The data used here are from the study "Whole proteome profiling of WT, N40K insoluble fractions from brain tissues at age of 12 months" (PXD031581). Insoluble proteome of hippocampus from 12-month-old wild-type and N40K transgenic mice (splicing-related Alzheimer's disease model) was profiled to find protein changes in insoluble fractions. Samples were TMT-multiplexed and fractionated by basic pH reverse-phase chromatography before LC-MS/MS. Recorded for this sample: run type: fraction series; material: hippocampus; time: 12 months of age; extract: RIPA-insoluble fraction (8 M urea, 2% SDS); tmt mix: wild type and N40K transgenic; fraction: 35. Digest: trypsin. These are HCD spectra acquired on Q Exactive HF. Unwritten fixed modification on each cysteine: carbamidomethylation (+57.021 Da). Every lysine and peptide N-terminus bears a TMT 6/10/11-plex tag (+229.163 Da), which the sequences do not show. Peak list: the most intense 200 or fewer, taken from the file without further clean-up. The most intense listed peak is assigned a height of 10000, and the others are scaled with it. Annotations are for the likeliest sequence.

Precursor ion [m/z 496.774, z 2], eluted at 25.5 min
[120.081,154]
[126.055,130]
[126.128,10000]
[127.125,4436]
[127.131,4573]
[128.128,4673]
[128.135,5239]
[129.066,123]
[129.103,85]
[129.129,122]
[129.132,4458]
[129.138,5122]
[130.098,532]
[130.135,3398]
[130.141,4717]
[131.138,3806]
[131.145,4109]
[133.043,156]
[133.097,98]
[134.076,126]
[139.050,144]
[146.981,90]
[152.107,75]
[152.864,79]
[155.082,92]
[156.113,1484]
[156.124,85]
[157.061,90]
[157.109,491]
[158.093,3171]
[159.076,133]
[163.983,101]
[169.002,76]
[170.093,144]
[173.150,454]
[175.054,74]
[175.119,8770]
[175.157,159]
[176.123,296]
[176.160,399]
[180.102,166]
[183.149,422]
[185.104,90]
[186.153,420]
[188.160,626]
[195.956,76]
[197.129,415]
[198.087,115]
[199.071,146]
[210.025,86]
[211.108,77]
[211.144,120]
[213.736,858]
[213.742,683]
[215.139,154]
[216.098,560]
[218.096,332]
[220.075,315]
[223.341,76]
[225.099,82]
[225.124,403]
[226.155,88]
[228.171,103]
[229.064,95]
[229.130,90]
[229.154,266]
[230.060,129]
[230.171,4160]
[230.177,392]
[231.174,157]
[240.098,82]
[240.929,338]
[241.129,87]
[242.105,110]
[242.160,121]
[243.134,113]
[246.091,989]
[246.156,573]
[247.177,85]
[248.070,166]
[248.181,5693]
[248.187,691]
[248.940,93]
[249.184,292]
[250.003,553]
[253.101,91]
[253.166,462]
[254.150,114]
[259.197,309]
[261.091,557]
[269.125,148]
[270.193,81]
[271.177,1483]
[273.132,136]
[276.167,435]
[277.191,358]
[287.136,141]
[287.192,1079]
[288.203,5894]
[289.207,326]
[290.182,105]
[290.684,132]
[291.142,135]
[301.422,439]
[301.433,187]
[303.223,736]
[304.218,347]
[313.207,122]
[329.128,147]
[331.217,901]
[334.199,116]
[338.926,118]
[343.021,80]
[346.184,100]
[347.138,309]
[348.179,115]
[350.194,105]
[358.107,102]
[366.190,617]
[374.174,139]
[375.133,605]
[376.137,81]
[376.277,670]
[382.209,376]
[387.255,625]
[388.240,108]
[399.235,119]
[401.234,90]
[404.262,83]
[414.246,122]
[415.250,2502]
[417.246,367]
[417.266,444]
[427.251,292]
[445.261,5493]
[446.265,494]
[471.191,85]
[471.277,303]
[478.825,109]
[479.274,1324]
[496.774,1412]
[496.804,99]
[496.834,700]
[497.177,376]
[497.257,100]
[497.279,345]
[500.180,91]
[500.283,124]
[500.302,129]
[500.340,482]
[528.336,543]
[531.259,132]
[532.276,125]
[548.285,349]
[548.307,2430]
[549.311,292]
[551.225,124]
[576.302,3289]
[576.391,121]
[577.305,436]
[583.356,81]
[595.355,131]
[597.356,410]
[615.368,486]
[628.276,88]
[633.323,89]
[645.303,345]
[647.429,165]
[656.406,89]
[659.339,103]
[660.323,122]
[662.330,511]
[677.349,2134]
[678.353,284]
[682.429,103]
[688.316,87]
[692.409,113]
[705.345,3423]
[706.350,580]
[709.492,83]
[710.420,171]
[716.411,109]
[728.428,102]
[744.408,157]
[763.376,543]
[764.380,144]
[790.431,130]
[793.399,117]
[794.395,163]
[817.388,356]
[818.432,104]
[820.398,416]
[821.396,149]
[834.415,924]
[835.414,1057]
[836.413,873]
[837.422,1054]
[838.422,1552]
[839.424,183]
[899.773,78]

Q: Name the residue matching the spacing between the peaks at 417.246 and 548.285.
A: The interval measures 131.039 and matches methionine (M), residue mass 131.040.

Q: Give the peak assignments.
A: 175.119 y1, 288.203 y2, 417.246 y3, 548.285 y4, 287.192 b1, 388.240 b2, 445.261 b3, 576.302 b4, 705.345 b5, 818.432 b6, 157.109 y1-H2O, 158.093 y1-NH3, 270.193 y2-H2O, 271.177 y2-NH3, 399.235 y3-H2O, 531.259 y4-NH3, 427.251 b3-H2O, 688.316 b5-NH3, 259.197 a1, 417.266 a3, 548.307 a4, 677.349 a5, 790.431 a6, 496.774 prec^2+, 159.076 internal TG, 215.139 internal Q[+0.9840]I-CO, 243.134 internal Q[+0.9840]I, 261.091 internal MQ[+0.9840], 374.174 internal MQ[+0.9840]I, 230.171 intact tag, 126.128 reporter ion, 127.125 reporter ion, 127.131 reporter ion, 128.128 reporter ion, 128.135 reporter ion, 129.129 reporter ion, 129.132 reporter ion, 129.138 reporter ion, 130.135 reporter ion, 130.141 reporter ion, 131.138 reporter ion, 131.145 reporter ion, 176.123 y1 13C, 231.174 intact tag 13C, 289.207 y2 13C, 446.265 b3 13C, 549.311 a4 13C, 577.305 b4 13C, 678.353 a5 13C, 706.350 b5 13C

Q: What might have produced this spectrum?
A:
1) GTGMQ[+0.9840]IR [fairly confident, 95%]

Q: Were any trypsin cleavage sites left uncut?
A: No.

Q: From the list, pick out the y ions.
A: y1, y2, y3 and y4.

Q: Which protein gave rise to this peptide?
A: DnaJ homolog subfamily A member 1 (Dnaja1, P63037), residues 155 to 161.